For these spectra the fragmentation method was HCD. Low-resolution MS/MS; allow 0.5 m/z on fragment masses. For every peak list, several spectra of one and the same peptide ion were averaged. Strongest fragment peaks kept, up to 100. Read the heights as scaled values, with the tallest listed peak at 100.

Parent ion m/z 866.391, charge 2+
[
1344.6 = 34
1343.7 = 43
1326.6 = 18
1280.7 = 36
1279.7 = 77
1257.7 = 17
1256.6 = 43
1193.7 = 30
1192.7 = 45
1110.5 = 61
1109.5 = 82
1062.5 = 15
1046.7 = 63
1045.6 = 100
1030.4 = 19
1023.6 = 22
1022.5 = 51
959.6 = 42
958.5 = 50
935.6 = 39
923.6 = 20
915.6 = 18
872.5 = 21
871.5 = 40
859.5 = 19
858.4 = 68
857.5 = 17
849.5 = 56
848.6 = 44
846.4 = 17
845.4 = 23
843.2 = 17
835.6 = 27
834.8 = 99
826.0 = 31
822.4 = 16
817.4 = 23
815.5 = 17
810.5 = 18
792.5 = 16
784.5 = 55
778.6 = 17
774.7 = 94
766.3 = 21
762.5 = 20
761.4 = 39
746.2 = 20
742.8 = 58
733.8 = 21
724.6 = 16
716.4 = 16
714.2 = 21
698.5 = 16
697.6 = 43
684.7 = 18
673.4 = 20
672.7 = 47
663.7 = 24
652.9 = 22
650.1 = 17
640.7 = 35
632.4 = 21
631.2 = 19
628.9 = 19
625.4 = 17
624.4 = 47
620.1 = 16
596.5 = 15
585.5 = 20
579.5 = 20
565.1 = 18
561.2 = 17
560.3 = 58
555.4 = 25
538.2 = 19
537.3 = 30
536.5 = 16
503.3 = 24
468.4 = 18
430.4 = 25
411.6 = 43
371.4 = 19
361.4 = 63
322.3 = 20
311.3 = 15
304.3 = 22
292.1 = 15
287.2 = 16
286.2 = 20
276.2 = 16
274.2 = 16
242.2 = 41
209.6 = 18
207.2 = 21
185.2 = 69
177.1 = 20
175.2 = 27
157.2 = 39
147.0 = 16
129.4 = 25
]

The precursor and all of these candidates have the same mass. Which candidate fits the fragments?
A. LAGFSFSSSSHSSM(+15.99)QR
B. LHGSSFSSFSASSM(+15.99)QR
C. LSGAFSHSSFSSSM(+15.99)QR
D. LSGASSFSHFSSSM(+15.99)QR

Option: A; peptide: LAGFSFSSSSHSSM(+15.99)QR. Tally of matched b and y ions: 18 for A, 6 for B, 8 for C and 7 for D.

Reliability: 99%
Ions assigned: 157.2: a2 or y1-H2O | 175.2: y1 | 185.2: b2 | 242.2: b3 | 286.2: y2-NH3 | 361.4: a4 | 468.4: y8++ | 537.3: y4 | 555.4: y10++ | 624.4: y5 | 625.4: y5 M+1 | 628.9: y11++ | 672.7: y12++ | 761.4: y6 | 762.5: y6 M+1 | 774.7: y14++ | 848.6: y7 | 857.5: precursor-H2O++ | 935.6: y8 | 1022.5: y9 | 1023.6: y9 M+1 | 1109.5: y10 | 1110.5: y10 M+1 | 1256.6: y11 | 1257.7: y11 M+1 | 1326.6: y12-NH3 | 1343.7: y12 | 1344.6: y12 M+1